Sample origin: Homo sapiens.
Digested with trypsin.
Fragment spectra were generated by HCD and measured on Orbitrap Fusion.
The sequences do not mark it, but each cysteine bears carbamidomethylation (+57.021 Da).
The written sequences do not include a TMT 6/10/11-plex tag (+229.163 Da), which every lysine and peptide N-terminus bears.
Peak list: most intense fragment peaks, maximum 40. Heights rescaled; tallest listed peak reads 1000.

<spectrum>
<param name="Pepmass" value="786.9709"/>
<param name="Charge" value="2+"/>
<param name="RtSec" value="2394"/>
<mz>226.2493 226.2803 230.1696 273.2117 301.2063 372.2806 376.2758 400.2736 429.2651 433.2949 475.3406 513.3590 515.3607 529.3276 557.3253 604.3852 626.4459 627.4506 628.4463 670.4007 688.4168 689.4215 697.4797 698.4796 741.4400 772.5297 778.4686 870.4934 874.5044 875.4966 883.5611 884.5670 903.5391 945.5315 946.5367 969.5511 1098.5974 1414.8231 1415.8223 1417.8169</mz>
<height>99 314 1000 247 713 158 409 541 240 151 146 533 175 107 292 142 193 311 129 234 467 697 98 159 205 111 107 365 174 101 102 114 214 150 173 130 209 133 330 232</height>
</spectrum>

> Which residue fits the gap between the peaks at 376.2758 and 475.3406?
The distance between the peaks is 99.0648, which fits the residue mass of valine (V), 99.0684.

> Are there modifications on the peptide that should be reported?
No modification to report.

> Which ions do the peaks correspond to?
230.17 -> cleaved tag, 273.21 -> a1, 301.21 -> b1, 376.28 -> y1, 429.27 -> b2, 475.34 -> y2, 529.33 -> a3, 557.33 -> b3, 604.39 -> y3, 670.40 -> b4, 741.44 -> b5, 778.47 -> parent-NH3^2+, 870.49 -> b6, 903.54 -> y6, 969.55 -> b7, 1098.60 -> b8

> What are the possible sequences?
AQQLAEVEVK, probability 99%

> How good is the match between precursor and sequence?
The calculated value is m/z 786.9717, and the resulting error is -1.0 ppm.